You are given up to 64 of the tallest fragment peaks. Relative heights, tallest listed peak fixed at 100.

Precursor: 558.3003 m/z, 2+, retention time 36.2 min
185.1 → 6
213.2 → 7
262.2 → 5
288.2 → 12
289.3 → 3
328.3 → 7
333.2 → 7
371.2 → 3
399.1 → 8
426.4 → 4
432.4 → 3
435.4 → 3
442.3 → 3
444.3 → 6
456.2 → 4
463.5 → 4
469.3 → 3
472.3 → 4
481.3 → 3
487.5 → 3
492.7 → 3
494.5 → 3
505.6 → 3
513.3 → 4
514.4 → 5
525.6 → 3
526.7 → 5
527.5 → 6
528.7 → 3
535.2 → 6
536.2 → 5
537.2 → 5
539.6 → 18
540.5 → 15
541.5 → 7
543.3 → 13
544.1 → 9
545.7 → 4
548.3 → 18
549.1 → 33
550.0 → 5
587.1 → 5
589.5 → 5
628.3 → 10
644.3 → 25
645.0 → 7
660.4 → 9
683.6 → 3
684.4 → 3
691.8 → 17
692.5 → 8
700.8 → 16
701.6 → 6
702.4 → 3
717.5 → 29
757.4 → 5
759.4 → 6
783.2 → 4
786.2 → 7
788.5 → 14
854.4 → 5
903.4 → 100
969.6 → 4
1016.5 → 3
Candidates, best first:
- VLDAGVEVADK 99%
Modifications: none
Formula: C48H82N12O18
Calculated mass: 1114.5870 Da
Precursor error: -0.9 ppm
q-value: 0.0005
Order not shown by the fragments: V6-E7
Peak identities:
262.2: y2 +DK
333.2: y3 +A
660.4: y6 +VEV
717.5: y7 +G
788.5: y8 +A
903.4: y9 +D
1016.5: y10 +L
213.2: b2 +VL
328.3: b3 +D
399.1: b4 +A
684.4: b7 +GVE
854.4: b9 +VA
969.6: b10 +D
543.3: y5-H2O
185.1: a2
371.2: a4
549.1: precursor-H2O++

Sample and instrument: The sample derives from Bacteroides thetaiotaomicron. The sample was digested using trypsin. Note that the data were acquired on LTQ Orbitrap Classic with CID fragmentation. Expect fragment mass errors of up to 0.5 m/z.